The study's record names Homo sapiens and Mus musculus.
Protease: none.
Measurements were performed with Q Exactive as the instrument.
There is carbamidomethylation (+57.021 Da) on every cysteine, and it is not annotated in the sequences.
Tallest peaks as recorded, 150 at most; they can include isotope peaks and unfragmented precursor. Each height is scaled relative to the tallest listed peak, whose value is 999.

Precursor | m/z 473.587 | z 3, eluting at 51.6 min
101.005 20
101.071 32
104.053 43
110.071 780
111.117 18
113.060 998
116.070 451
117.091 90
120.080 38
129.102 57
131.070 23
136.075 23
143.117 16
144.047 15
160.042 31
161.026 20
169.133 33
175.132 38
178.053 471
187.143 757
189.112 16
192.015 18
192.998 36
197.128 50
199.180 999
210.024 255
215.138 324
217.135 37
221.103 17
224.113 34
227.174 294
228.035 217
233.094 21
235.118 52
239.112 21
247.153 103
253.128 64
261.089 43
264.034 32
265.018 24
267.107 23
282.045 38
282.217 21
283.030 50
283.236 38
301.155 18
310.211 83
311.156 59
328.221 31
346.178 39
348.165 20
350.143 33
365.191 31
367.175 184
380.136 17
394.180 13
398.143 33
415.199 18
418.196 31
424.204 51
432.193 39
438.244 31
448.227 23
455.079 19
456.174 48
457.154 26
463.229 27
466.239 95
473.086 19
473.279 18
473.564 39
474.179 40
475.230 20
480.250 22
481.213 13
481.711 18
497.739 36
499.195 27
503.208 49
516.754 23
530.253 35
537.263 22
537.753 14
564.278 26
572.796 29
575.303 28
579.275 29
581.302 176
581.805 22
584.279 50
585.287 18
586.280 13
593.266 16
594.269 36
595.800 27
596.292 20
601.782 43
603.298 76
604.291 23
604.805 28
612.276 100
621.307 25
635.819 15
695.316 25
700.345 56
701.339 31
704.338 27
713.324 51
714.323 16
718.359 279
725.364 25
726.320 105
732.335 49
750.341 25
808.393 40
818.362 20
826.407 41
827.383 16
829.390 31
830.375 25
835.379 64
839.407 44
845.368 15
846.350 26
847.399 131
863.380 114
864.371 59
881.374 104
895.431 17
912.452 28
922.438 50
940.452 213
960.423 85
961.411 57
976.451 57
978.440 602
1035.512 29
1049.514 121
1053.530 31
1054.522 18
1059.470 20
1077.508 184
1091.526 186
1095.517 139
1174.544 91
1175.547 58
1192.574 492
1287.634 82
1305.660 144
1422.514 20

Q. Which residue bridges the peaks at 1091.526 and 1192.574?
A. A residue mass of 101.048, that of threonine (T), matches the observed gap of 101.048.

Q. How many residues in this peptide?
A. Length: 12 residues.

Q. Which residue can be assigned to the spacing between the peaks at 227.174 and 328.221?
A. A gap of 101.047 fits threonine (T), residue mass 101.048.

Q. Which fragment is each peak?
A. y(1) +P = 116.070, y(2) +H = 253.128, y(3) +N = 367.175, y(4) +L = 480.250, y(5) +T = 581.302, y(6) +H = 718.359, y(7) +E = 847.399, y(7)++ = 424.204, y(8) +M = 978.440, y(9) +I = 1091.526, y(10) +T = 1192.574, y(11) +L = 1305.660, b(2) +LL = 227.174, b(3) +T = 328.221, y(2)-H2O = 235.118, y(3)-NH3 = 350.143, y(4)-NH3 = 463.229, y(5)-NH3 = 564.278, y(6)-H2O = 700.345, y(6)-NH3 = 701.339, y(7)-H2O = 829.390, y(7)-NH3 = 830.375, y(7)-H2O++ = 415.199, y(8)-H2O = 960.423, y(8)-NH3 = 961.411, y(8)-NH3++ = 481.213, y(9)-H2O++ = 537.263, y(9)-NH3++ = 537.753, y(11)-H2O = 1287.634, b(3)-H2O = 310.211, b(10)-NH3++ = 575.303, a(2) = 199.180, int LT-CO = 187.143, int LT-H2O = 197.128, int LT = 215.138, int HT-H2O = 221.103, int ME-CO = 233.094, int HT = 239.112, int ME = 261.089, int EH = 267.107, int TIM = 346.178, int LNH = 365.191, int HTLN = 466.239, int MEHT = 499.195, imm. M = 104.053, imm. H = 110.071

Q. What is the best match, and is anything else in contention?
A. LLTIMEHTLNHP 0.99

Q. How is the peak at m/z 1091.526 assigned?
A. Assignment for m/z 1091.526: y(9), i.e. the last 9 residues (IMEHTLNHP), charge 1+.

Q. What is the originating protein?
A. Carboxypeptidase A1 (CPA1, P15085, Homo sapiens), residues 407 to 418.

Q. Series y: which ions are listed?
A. y1, y2, y3, y4, y5, y6, y7, y8, y9, y10 and y11.

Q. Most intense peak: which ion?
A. Ion: a(2). m/z: 199.180. Corresponds to the first 2 residues (LL), charge 1+, minus CO.